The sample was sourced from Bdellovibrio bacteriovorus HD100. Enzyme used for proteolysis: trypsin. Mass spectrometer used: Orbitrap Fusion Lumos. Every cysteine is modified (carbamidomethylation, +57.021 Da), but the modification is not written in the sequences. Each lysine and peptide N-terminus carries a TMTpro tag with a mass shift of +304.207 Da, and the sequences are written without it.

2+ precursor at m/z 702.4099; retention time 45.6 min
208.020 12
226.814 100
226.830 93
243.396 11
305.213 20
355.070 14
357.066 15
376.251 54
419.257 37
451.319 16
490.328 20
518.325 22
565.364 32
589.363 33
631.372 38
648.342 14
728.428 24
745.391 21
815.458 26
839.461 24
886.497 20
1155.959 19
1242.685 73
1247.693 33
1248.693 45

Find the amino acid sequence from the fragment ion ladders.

Neutral mass 1402.805 Da (precursor m/z 702.4099, 2+).

The y ions, taken from the C-terminus, build up from water plus a proton (19.018):
y1 451.319: +432.301 = K(+304.21)
y? 565.364: +114.045 = maybe N, or G + G
y? 728.428: +163.064 = Y
y? 815.458: +87.030 = S
y? 886.497: +71.039 = A
Subtracting the last y ion from MH+: 517.32 = a gap consistent with G + R, or N + V, after taking off the terminal +304.21

From a start of one proton (1.007), the b ions read from the N-terminal end:
b1 419.257: +418.250 = N with the terminal +304.21
b2 518.325: +99.068 = V
b3 589.363: +71.038 = A
b5 839.461: +250.098 = a gap consistent with S + Y
From the last b ion up to MH+ less water: 546.34 = a gap consistent with K(+304.21) + N

From these steps alone: NVASY[114.045 Da]K.

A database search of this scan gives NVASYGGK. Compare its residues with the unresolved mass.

GG weighs 114.043, for the gap of 114.045.
Its calculated mass is 1402.807 Da, and the precursor gives 1402.805.

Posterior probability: 99%
Matched peaks:
| m/z | ion |
|---|---|
| 419.26 | b_1 |
| 589.36 | b_3 |
| 565.36 | y_3 |
| 815.46 | y_5 |
| 839.46 | b_5 |
| 728.43 | y_4 |
| 518.33 | b_2 |
| 305.21 | cleaved tag |
| 886.50 | y_6 |
| 490.33 | a_2 |
| 451.32 | y_1 |